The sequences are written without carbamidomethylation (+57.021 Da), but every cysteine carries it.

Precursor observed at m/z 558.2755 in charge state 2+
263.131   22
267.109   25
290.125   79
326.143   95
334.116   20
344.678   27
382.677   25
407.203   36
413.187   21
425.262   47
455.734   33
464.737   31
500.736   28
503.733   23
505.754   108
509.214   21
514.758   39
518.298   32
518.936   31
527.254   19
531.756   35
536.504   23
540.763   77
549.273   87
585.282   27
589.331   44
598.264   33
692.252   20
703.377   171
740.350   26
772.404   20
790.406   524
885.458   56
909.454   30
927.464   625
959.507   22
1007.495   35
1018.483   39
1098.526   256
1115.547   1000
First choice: STHSNAELTR, confident, 99%
Modified residues: none
Precursor mass error: -0.2 ppm
Share of listed intensity explained: 72%
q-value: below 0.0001
Neutral mass: 1114.536 Da
Order not shown by the fragments: E7-R10
Marked peaks: 326.14 is b3+, 505.75 is y9-H2O++, 509.21 is b5-H2O+, 514.76 is y9++, 518.30 is y4+, 549.27 is precursor-H2O++, 589.33 is y5+, 598.26 is b6+, 703.38 is y6+, 772.40 is y7-H2O+, 790.41 is y7+, 909.45 is y8-H2O+, 927.46 is y8+, 1115.55 is precursor+

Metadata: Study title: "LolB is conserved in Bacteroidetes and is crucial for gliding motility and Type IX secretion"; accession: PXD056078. Sample: Flavobacterium johnsoniae. For digestion, trypsin was used. The data come from timsTOF Pro.